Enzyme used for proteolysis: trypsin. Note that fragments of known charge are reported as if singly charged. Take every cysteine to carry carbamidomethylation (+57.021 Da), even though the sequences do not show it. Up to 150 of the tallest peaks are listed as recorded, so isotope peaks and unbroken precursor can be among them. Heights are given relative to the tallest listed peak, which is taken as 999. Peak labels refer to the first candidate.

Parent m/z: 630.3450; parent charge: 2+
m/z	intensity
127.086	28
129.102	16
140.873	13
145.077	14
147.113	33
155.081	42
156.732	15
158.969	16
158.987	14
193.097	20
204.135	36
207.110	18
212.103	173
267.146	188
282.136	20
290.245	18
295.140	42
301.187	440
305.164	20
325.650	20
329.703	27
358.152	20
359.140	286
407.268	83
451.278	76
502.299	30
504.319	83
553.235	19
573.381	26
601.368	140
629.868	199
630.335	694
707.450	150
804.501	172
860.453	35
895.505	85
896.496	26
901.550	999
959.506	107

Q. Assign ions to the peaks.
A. a2 at 127.09; y1-H2O at 129.10; y1 at 147.11; b2 at 155.08; y2 at 204.14; b3 at 212.10; b4-CH4SO at 295.14; y3 at 301.19; b4 at 359.14; int PPIV at 407.27; y9++ at 451.28; int PPPPI at 502.30; int PPPIV at 504.32; b6 at 553.24; int PPPPIV at 601.37; y7 at 707.45; y8 at 804.50; b10-CH4SO at 895.51; y9 at 901.55; b10 at 959.51

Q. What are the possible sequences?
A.
* GPGM(ox)PPPPIVPGK | 0.99